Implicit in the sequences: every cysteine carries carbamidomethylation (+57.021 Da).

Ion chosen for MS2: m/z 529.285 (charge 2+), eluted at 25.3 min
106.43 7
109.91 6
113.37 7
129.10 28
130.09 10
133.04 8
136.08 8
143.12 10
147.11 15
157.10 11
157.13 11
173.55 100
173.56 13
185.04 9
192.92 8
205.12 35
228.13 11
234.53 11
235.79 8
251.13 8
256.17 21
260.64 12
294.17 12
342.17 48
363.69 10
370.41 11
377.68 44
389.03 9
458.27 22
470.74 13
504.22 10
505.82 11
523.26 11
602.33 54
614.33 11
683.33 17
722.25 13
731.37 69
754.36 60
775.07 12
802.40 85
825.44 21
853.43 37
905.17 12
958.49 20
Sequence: VGVAEGSPVSR
Chance of being right: 99%
Formula: C44H76N14O16
Theoretical neutral mass: 1056.5564 Da
Explained intensity: 33%
Bonds covered: 6 of 10
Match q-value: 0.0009
From protein: Protein unc-13 homolog D (Unc13d, B2RUP2)
Residues: 143-153
Peak annotations: a2 at 129.10; b2 at 157.10; int. GVA at 228.13; b3 at 256.17; y4 at 458.27; y6 at 602.33; y7 at 731.37; y8 at 802.40; y10 at 958.49

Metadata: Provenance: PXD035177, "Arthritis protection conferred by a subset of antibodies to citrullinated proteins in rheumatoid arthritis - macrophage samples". Sample source (organism): Mus musculus. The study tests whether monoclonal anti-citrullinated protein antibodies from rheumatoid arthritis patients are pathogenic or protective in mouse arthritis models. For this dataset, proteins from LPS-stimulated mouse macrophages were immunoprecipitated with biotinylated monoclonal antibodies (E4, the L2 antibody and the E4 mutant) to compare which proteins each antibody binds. The sample: material: macrophage protein extract; treatment: LPS stimulation overnight; dose: 500 ng/ml LPS; extract: immunoprecipitation with biotinylated monoclonal antibody. Enzymatic digestion was performed using trypsin. Acquisition: HCD on Orbitrap Fusion Lumos.